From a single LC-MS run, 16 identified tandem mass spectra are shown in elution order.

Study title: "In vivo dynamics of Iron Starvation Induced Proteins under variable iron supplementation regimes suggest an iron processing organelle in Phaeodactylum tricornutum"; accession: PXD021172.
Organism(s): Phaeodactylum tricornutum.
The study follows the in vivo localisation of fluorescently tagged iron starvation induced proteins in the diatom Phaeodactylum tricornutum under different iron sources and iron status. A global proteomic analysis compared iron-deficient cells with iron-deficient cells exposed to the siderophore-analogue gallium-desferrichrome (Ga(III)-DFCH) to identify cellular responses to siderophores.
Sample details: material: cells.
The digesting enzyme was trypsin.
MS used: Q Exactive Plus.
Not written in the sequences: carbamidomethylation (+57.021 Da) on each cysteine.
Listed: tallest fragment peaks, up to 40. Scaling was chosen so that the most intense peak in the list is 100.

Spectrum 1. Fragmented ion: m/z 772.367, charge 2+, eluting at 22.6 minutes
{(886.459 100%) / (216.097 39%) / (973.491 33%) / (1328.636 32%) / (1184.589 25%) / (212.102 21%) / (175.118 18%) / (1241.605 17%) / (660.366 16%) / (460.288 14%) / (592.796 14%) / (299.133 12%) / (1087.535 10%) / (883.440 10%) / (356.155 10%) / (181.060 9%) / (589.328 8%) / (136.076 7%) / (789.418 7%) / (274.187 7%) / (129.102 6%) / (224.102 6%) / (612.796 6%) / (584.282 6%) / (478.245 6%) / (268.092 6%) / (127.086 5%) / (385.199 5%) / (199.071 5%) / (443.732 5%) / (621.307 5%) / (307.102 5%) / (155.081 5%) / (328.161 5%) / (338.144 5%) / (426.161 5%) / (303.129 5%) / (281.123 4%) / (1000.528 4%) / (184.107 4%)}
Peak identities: 127.086 [internal GP-CO], 155.081 [internal GP], 175.118 [y1+], 184.107 [internal PN-CO], 199.071 [b2-NH3+], 212.102 [internal PN], 216.097 [b2+], 274.187 [y2+], 281.123 [internal PNS-H2O], 299.133 [internal PNS], 303.129 [b3+], 356.155 [internal SGPN], 443.732 [y8++], 460.288 [y4+], 478.245 [y9-H2O++], 584.282 [y11-NH3++], 589.328 [y5+], 592.796 [y11++], 612.796 [y12-NH3++], 621.307 [y12++], 660.366 [y6+], 886.459 [y8+], 973.491 [y9+], 1087.535 [y10+], 1184.589 [y11+], 1241.605 [y12+], 1328.636 [y13+]
Candidate: SQSGPNSPEAESVVR - fairly confident, 90%
Modified residues: none
Molecular formula: C62H102N20O26
Calculated mass: 1542.7274 Da
Intensity explained: 84%
Protein match: Uncharacterized protein (PTTT1_LOCUS43126, A0A8J9X7I3)

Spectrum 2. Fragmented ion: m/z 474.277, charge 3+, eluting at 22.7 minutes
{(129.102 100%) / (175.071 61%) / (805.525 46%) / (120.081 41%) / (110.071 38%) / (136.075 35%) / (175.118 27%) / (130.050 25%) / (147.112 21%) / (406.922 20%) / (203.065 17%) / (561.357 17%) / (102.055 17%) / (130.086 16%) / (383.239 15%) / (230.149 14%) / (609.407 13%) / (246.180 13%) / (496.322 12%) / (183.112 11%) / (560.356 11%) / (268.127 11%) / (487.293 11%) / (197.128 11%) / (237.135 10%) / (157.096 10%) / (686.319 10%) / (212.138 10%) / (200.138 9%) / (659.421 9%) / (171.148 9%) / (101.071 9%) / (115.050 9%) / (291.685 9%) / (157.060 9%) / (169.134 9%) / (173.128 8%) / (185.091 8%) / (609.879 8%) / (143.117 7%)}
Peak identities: 110.071 [Imm-H], 129.102 [y1-H2O+], 130.086 [y1-NH3+], 147.112 [y1+], 175.071 [a2+], 203.065 [b2+], 246.180 [y2+], 383.239 [y3+], 406.922 [y11+++], 496.322 [y4+], 560.356 [internal PVLLH], 561.357 [y10++], 609.407 [y5+], 609.879 [y11++], 659.421 [internal PVLLHV], 805.525 [y7+]
Candidate: DSPSTKPVLLHVK - confident, 99%
Modified residues: none
Molecular formula: C64H109N17O19
Calculated mass: 1419.8086 Da
Intensity explained: 56%
Protein match: 1-deoxy-D-xylulose-5-phosphate synthase (DXS, B7S452)

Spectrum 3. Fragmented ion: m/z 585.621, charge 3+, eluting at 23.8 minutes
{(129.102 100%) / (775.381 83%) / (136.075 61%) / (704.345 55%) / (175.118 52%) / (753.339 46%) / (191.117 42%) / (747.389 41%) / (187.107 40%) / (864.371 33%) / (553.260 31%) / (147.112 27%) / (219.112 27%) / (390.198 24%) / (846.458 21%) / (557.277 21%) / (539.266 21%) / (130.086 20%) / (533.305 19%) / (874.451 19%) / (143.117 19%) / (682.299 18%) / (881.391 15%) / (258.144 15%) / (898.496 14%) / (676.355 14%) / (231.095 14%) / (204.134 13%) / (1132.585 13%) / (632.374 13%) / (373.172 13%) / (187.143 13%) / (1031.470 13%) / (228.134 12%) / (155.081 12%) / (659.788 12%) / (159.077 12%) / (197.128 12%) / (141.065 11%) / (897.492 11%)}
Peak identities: 129.102 [y1-H2O+], 130.086 [y1-NH3+], 136.075 [Imm-Y], 141.065 [internal GT-H2O], 147.112 [y1+], 159.077 [internal GT], 191.117 [internal FA-CO], 219.112 [internal FA], 228.134 [internal VQ], 258.144 [y2-H2O+], 373.172 [y3-NH3+], 390.198 [y3+], 539.266 [b5-H2O+], 553.260 [y4+], 557.277 [b5+], 682.299 [y5+], 704.345 [b6+], 747.389 [a7+], 753.339 [y6+], 775.381 [b7+], 846.458 [a8+], 864.371 [y7-NH3+], 874.451 [b8+], 881.391 [y7+]
Candidate: RNQGTFAVQAEYNEK - confident, 99%
Modified residues: none
Molecular formula: C75H115N23O26
Calculated mass: 1753.8384 Da
Intensity explained: 73%
Protein match: Heat shock protein Hsp70 (HSP70F, B7GE61)

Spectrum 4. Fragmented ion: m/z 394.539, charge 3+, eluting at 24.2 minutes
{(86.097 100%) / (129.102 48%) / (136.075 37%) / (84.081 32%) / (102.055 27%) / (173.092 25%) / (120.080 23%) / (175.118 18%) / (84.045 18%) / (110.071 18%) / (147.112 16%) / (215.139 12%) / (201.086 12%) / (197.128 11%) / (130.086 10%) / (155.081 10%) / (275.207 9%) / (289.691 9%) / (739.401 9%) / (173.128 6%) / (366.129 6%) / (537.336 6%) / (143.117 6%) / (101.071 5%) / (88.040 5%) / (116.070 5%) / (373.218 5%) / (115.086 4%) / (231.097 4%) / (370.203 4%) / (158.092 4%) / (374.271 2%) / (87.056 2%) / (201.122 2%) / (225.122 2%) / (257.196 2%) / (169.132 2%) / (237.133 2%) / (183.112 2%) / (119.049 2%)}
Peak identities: 84.045 [Imm-E-H2O], 84.081 [Imm-K-NH3], 86.097 [Imm-L/I], 88.040 [Imm-D], 102.055 [Imm-E], 129.102 [y1-H2O+], 130.086 [y1-NH3+], 136.075 [Imm-Y], 147.112 [y1+], 173.092 [a2+], 173.128 [internal LS-CO], 183.112 [internal LS-H2O], 201.086 [b2+], 201.122 [internal LS], 257.196 [y2-H2O+], 275.207 [y2+], 366.129 [internal SDY], 370.203 [y6++], 374.271 [y3+], 537.336 [y4+], 739.401 [y6+]
Candidate: AEELSDYVKK - confident, 99%
Modified residues: none
Molecular formula: C52H84N12O19
Calculated mass: 1180.5976 Da
Intensity explained: 72%
Protein match: vesicle-fusing ATPase (PHATRDRAFT_30898, B7GCY6)

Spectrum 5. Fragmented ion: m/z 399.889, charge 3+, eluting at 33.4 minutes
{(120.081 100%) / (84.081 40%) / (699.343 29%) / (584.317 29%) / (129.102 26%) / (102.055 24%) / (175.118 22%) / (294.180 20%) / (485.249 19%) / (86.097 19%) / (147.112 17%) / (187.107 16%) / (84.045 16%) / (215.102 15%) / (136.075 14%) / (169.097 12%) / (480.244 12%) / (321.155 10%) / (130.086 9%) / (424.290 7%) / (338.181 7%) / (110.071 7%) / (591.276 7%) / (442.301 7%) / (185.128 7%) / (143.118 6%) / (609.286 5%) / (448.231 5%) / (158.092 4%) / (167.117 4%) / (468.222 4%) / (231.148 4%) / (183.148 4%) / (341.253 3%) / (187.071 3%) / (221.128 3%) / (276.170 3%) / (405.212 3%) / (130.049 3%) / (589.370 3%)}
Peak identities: 84.045 [Imm-E-H2O], 84.081 [Imm-K-NH3], 86.097 [Imm-L/I], 102.055 [Imm-E], 120.081 [Imm-F], 129.102 [y1-H2O+], 130.086 [y1-NH3+], 147.112 [y1+], 276.170 [y2-H2O+], 294.180 [y2+], 341.253 [b3+], 405.212 [y3-H2O+], 424.290 [b4-H2O+], 442.301 [b4+], 480.244 [y4+], 589.370 [b5+], 591.276 [y5-H2O+], 609.286 [y5+]
Candidate: KIVTFEGEFK - confident, 99%
Modified residues: none
Molecular formula: C57H88N12O16
Calculated mass: 1196.6441 Da
Intensity explained: 59%
Protein match: Acetyl-coa carboxylase (ACC1, B7G7S4)

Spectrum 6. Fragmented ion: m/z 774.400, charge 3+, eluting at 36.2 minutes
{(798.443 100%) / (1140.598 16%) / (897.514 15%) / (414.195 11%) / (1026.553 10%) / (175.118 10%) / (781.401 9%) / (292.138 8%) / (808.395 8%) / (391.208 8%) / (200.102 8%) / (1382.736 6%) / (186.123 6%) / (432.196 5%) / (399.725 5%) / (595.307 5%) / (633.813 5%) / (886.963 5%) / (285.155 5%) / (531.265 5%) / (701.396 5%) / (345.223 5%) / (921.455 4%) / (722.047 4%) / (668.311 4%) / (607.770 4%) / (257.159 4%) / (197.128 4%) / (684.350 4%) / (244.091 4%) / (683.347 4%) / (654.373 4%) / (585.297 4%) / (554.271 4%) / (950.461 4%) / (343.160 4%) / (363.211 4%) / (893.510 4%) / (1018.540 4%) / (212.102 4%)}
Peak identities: 175.118 [y1+], 186.123 [internal GK], 197.128 [internal VP], 212.102 [internal PN], 244.091 [internal NE], 285.155 [internal NIG], 292.138 [internal PGH], 343.160 [internal NEV], 345.223 [y3+], 391.208 [y7-NH3++], 399.725 [y7++], 432.196 [b5-H2O+], 531.265 [b6-H2O+], 554.271 [internal PGHVY], 668.311 [internal PGHVYN], 701.396 [y6+], 798.443 [y7+], 886.963 [y16++], 897.514 [y8+], 921.455 [b9-H2O+], 1026.553 [y9+], 1140.598 [y10+], 1382.736 [y13+]
Candidate: GTPGHVYNIGGKNEVPNLEVAR - fairly confident, 90%
Modified residues: none
Molecular formula: C101H161N31O32
Calculated mass: 2320.1924 Da
Intensity explained: 73%
Protein match: NAD(P)-binding domain-containing protein (PHATRDRAFT_47152, B7G2N7)

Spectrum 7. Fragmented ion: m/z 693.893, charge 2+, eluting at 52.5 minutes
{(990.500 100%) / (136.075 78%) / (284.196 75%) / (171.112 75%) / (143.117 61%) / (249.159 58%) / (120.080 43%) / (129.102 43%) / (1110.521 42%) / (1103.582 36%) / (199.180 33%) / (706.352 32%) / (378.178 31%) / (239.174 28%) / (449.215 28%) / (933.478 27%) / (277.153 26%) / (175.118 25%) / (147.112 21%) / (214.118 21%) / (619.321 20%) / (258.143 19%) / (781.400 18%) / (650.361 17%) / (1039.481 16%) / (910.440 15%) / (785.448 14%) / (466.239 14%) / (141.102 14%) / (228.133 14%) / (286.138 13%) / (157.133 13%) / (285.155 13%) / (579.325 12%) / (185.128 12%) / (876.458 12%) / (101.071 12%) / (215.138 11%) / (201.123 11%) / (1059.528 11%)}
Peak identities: 129.102 [y1-H2O+], 143.117 [a2+], 147.112 [y1+], 157.133 [internal AI-CO], 171.112 [b2+], 185.128 [internal AI], 201.123 [y2-NH3+], 228.133 [internal IGG], 258.143 [internal GLS], 284.196 [b3+], 285.155 [internal IGGG], 378.178 [y3+], 449.215 [y4+], 619.321 [y6+], 706.352 [y7+], 876.458 [y9+], 933.478 [y10+], 990.500 [y11+], 1103.582 [y12+]
Candidate: VAIIGGGLSGLACAK - confident, 99%
Modified residues: only the fixed ones
Molecular formula: C60H107N17O18S
Calculated mass: 1385.7701 Da
Intensity explained: 55%
Protein match: Amine oxidase (PTTT1_LOCUS12272, A0A8J9X259)
Likely interfering peptide: LYAEEMALAYGR [z=2] - 175.118 [y1+], 277.153 [b2+], 466.239 [y4+], 579.325 [y5+], 650.361 [y6+], 781.400 [y7+], 910.440 [y8+], 1039.481 [y9+], 1110.521 [y10+]

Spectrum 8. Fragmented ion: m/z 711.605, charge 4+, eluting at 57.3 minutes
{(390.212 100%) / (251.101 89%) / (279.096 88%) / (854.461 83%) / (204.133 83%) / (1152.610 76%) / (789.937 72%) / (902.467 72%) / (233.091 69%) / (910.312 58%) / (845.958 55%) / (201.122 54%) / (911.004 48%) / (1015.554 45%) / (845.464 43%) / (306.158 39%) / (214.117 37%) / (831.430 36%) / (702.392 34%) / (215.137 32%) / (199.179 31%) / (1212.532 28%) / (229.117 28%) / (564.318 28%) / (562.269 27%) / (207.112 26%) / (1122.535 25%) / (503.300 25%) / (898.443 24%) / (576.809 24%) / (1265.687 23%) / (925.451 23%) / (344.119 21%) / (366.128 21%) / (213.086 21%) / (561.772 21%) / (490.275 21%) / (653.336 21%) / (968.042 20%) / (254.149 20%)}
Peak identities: 201.122 [internal DL-CO], 204.133 [y2+], 229.117 [internal DL], 251.101 [a2+], 279.096 [b2+], 344.119 [internal NND], 366.128 [b3+], 390.212 [y3+], 503.300 [y4+], 576.809 [y10++], 702.392 [y6+], 789.937 [y15++], 831.430 [y7+], 854.461 [y16++], 902.467 [y8+], 910.312 [b8+], 911.004 [y17++], 1015.554 [y9+], 1152.610 [y10+], 1265.687 [y11+]
Candidate: YDSSNNNDLIEGAGKIHLAEAQLWGK - confident, 99%
Modified residues: none
Molecular formula: C124H191N35O42
Calculated mass: 2842.3886 Da
Intensity explained: 64%

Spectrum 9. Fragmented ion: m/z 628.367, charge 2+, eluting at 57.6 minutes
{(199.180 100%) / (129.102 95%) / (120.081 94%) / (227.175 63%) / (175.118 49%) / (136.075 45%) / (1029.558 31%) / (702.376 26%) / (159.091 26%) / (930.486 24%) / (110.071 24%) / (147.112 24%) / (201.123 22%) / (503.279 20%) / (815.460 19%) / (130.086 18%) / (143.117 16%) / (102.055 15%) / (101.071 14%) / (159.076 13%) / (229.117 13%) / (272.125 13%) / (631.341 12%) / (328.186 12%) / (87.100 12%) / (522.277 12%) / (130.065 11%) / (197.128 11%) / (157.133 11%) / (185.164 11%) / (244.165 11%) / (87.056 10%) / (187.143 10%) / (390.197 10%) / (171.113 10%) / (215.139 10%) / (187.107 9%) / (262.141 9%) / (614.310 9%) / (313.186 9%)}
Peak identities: 101.071 [Imm-Q], 129.102 [y1-H2O+], 130.086 [y1-NH3+], 147.112 [y1+], 199.180 [a2+], 227.175 [b2+], 262.141 [y2+], 313.186 [internal LAQ], 328.186 [internal LVD], 390.197 [y3+], 503.279 [y4+], 614.310 [y5-NH3+], 631.341 [y5+], 702.376 [y6+], 815.460 [y7+], 930.486 [y8+], 1029.558 [y9+]
Candidate: LLVDLAQLQDK - confident, 99%
Modified residues: none
Molecular formula: C56H98N14O18
Calculated mass: 1254.7184 Da
Intensity explained: 52%
Protein match: T-complex protein 1 subunit alpha (PTTT1_LOCUS53439, A0A8J9X7J5)

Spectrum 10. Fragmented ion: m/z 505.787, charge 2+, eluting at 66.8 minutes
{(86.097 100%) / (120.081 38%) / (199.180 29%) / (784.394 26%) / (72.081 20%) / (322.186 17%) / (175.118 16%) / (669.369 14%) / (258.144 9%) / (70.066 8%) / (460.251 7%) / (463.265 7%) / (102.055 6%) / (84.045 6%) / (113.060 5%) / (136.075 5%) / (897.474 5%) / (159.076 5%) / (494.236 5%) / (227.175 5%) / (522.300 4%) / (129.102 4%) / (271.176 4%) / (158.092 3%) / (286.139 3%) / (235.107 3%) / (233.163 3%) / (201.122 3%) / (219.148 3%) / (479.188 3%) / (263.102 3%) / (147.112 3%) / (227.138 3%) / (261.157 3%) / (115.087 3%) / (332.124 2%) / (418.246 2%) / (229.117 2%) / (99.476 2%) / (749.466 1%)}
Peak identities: 86.097 [Imm-L/I], 120.081 [Imm-F], 158.092 [y1-NH3+], 175.118 [y1+], 199.180 [a2+], 201.122 [internal ID-CO], 227.175 [b2+], 229.117 [internal ID], 233.163 [internal FL-CO], 235.107 [internal FS], 261.157 [internal FL], 263.102 [internal DF], 271.176 [y2-NH3+], 418.246 [y3-NH3+], 522.300 [y4+], 669.369 [y5+], 784.394 [y6+], 897.474 [y7+]
Candidate: IIDFSFLR - confident, 99%
Modified residues: none
Molecular formula: C49H75N11O12
Calculated mass: 1009.5597 Da
Intensity explained: 68%
Protein match: RAVE complex protein Rav1 C-terminal domain-containing protein (PHATRDRAFT_49814, B7GBJ7)

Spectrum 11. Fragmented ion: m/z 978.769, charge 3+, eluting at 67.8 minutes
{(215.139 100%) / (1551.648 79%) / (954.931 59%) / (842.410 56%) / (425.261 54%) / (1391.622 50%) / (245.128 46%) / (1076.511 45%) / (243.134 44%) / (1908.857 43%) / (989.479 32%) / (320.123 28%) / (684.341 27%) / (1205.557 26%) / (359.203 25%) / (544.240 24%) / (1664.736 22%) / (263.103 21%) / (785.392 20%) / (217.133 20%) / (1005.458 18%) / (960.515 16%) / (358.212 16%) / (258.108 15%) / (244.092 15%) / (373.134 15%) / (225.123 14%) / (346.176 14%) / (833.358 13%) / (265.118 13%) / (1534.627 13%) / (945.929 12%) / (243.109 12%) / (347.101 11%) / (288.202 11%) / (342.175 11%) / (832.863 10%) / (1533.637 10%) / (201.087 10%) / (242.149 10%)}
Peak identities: 201.087 [internal AE], 215.139 [a2+], 217.133 [internal PF-CO], 225.123 [b2-H2O+], 243.134 [b2+], 244.092 [internal DGA], 245.128 [internal PF], 258.108 [internal GAE], 263.103 [internal FD], 265.118 [internal YT], 288.202 [y2+], 320.123 [internal FDG], 346.176 [internal TPF], 347.101 [internal CGE], 358.212 [internal PFI], 373.134 [internal DGAE], 425.261 [y3+], 544.240 [b5-H2O+], 684.341 [y6+], 785.392 [y7+], 832.863 [y15++], 833.358 [y15++ 13C], 842.410 [y8+], 945.929 [y17-H2O++], 954.931 [y17++], 989.479 [y9+], 1005.458 [y18++], 1076.511 [y10+], 1205.557 [y11+], 1391.622 [y13+], 1533.637 [y14-H2O+], 1534.627 [y14-NH3+], 1551.648 [y14+], 1664.736 [y15+], 1908.857 [y17+]
Candidate: ELFDGAEYTPFICGEESFGTGSDHIR - confident, 99%
Modified residues: only the fixed ones
Molecular formula: C129H184N32O45S
Calculated mass: 2933.2814 Da
Intensity explained: 93%
Protein match: UDP-Glucose-Pyrophosphorylase/Phosphoglucomutase (UGP/PGM, B7GE51)

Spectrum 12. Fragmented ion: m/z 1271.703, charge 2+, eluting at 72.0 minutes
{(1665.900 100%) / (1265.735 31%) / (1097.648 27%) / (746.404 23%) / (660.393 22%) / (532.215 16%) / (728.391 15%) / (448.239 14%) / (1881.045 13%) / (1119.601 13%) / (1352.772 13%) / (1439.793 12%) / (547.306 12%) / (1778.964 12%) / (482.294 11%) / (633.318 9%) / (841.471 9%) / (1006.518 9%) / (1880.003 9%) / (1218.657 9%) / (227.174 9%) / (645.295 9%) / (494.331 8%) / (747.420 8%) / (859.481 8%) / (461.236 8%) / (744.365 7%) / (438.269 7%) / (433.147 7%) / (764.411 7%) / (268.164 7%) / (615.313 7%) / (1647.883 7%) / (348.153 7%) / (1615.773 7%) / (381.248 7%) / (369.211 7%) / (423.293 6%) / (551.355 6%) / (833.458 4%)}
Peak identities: 227.174 [b2+], 381.248 [b4-H2O+], 438.269 [internal PGALV], 448.239 [y4+], 482.294 [b5-H2O+], 547.306 [y5+], 551.355 [internal PGALVL], 660.393 [y6+], 746.404 [b7-H2O+], 764.411 [b7+], 833.458 [y17++], 859.481 [b8-H2O+], 1097.648 [y11+], 1265.735 [y13+], 1352.772 [y14+], 1439.793 [y15+], 1647.883 [y17-H2O+], 1665.900 [y17+], 1778.964 [y18+], 1880.003 [y19+]
Candidate: LLATTYTLPESSPAPGALVLVTEAK - fairly confident, 90%
Modified residues: none
Molecular formula: C116H192N26O37
Calculated mass: 2541.3942 Da
Intensity explained: 65%
Protein match: Activator of Hsp90 ATPase AHSA1-like N-terminal domain-containing protein (PHATRDRAFT_47589, B7G468)

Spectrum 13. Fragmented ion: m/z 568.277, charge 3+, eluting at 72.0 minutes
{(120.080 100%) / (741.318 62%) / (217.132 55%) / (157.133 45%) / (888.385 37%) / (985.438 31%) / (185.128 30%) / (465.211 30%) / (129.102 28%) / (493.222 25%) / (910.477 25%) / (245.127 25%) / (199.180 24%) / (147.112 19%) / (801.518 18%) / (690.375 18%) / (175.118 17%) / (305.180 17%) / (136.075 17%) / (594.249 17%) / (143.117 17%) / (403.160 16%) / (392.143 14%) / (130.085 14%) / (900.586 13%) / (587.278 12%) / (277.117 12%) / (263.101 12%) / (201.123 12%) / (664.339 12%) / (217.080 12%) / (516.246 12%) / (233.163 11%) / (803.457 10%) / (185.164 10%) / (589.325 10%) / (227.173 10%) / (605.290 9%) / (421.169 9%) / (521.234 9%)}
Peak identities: 120.080 [Imm-F], 129.102 [y1-H2O+], 130.085 [y1-NH3+], 147.112 [y1+], 157.133 [a2+], 185.128 [b2+], 201.123 [y2-NH3+], 217.080 [internal SE], 217.132 [internal PF-CO], 245.127 [internal PF], 277.117 [internal EF], 305.180 [y3+], 421.169 [internal SEFG], 465.211 [y4+], 493.222 [y8++], 521.234 [internal PFFE], 587.278 [b6-H2O+], 594.249 [y5+], 605.290 [b6+], 741.318 [y6+], 888.385 [y7+], 985.438 [y8+]
Candidate: LASEFGIPFFECSAK - confident, 99%
Modified residues: only the fixed ones
Molecular formula: C79H115N17O23S
Calculated mass: 1701.8072 Da
Intensity explained: 70%
Protein match: Ras-related protein Rab-1 (PTTT1_LOCUS31485, A0A8J9SAD2)

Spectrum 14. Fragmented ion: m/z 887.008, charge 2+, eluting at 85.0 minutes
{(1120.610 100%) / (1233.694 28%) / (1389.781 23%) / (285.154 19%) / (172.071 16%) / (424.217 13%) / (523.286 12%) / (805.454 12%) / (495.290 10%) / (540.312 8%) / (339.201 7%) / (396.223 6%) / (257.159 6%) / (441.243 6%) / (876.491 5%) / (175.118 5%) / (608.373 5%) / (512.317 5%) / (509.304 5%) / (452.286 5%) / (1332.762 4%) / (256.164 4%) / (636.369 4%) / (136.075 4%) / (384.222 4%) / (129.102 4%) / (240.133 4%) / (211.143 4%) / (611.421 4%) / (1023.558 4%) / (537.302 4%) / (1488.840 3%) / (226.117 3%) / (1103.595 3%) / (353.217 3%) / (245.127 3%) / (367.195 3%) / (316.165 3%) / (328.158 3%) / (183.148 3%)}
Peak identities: 172.071 [b2+], 175.118 [y1+], 183.148 [internal LP-CO], 211.143 [internal LP], 245.127 [y2-NH3+], 256.164 [internal VGV], 257.159 [a3+], 285.154 [b3+], 316.165 [internal PFA], 367.195 [b4-NH3+], 384.222 [b4+], 424.217 [b5-NH3+], 441.243 [b5+], 512.317 [a6+], 523.286 [b6-NH3+], 540.312 [b6+], 636.369 [b7-NH3+], 805.454 [y7+], 876.491 [y8+], 1023.558 [y9+], 1120.610 [y10+], 1233.694 [y11+], 1332.762 [y12+], 1389.781 [y13+], 1488.840 [y14+]
Candidate: GNIVGVLPFAPFSVLSR - confident, 98%
Modified residues: none
Molecular formula: C84H133N21O21
Calculated mass: 1771.9985 Da
Intensity explained: 81%
Protein match: Calcium load-activated calcium channel (PTTT1_LOCUS31223, A0A8J9X3X5)

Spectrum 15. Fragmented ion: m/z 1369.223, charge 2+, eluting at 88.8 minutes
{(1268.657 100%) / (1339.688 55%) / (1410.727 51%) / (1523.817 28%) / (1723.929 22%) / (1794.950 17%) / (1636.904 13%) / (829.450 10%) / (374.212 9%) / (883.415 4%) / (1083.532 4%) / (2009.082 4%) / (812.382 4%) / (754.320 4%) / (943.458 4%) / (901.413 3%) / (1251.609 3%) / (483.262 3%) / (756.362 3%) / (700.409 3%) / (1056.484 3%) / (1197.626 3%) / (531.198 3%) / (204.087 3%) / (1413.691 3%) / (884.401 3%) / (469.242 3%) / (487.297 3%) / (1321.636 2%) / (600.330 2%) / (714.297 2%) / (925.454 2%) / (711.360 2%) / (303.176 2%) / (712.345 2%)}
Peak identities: 303.176 [y2+], 374.212 [y3+], 487.297 [y4+], 600.330 [b6+], 700.409 [y7+], 711.360 [b7-H2O+], 712.345 [b7-NH3+], 829.450 [y8+], 925.454 [b9-H2O+], 943.458 [b9+], 1083.532 [b11-H2O+], 1251.609 [y12-NH3+], 1268.657 [y12+], 1339.688 [y13+], 1410.727 [y14+], 1523.817 [y15+], 1636.904 [y16+], 1723.929 [y17+], 1794.950 [y18+], 2009.082 [y20+]
Candidate: LSLTNAEDVASLLAAPLNDEAAAIAQR - confident, 99%
Modified residues: none
Molecular formula: C117H197N33O42
Calculated mass: 2736.4294 Da
Intensity explained: 88%
Protein match: NAD-dependent epimerase/dehydratase domain-containing protein (PTTT1_LOCUS5212, A0A8J9S034)

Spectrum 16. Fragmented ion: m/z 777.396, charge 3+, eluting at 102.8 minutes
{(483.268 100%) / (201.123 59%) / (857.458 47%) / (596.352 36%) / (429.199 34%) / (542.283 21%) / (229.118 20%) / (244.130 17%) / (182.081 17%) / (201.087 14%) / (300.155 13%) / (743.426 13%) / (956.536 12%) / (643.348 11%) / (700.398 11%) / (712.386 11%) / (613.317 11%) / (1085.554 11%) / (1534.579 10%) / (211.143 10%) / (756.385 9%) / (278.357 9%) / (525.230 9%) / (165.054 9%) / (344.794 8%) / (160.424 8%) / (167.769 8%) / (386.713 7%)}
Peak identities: 201.087 [internal AE], 201.123 [a2+], 211.143 [internal IP], 229.118 [b2+], 300.155 [b3+], 429.199 [b4+], 483.268 [y4+], 542.283 [b5+], 596.352 [y5+], 712.386 [b7+], 743.426 [y6+], 857.458 [y7+], 956.536 [y8+]
Candidate: DIAELVASMTDVEVNFIPNPR - confident, 99%
Modified residues: none
Molecular formula: C102H164N26O34S
Calculated mass: 2329.1624 Da
Intensity explained: 72%
Protein match: NAD-dependent epimerase/dehydratase domain-containing protein (PTTT1_LOCUS6303, A0A8J9S0J9)